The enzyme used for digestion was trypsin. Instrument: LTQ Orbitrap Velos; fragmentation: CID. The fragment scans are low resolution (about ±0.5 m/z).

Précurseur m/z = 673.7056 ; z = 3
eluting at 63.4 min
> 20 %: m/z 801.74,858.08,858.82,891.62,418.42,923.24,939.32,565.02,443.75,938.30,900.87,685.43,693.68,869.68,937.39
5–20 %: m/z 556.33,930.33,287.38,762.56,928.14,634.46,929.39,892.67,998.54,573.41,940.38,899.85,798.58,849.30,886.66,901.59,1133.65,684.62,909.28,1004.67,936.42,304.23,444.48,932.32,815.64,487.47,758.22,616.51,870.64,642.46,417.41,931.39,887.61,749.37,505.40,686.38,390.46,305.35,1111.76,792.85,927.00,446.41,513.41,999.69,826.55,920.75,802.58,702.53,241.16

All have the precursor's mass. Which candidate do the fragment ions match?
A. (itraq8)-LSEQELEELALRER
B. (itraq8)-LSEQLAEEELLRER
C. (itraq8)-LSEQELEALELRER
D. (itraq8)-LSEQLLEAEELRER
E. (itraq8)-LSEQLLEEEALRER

C - (itraq8)-LSEQELEALELRER. The b and y ion matches total 18 for A, 14 for B, 20 for C, 13 for D and 12 for E.

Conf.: very high, 99%
Labelled peaks:
* 801.74 = y13++
* 858.08 = b12++
* 891.62 = b5
* 418.42 = b1
* 923.24 = b13++
* 565.02 = y9++
* 443.75 = y7++
* 685.43 = y5-NH3
* 693.68 = y11++
* 762.56 = b4
* 634.46 = b3
* 892.67 = b5 13C
* 573.41 = y4
* 798.58 = y6-NH3
* 886.66 = y7
* 1133.65 = b7
* 684.62 = y11-H2O++ or y5-H2O
* 1004.67 = b6
* 304.23 = y2
* 815.64 = y6
* 487.47 = b2-H2O
* 758.22 = y12++
* 616.51 = b3-H2O
* 887.61 = y7 13C
* 505.40 = b2
* 686.38 = y5-NH3 13C
* 390.46 = a1
* 1111.76 = y9-NH3
* 702.53 = y5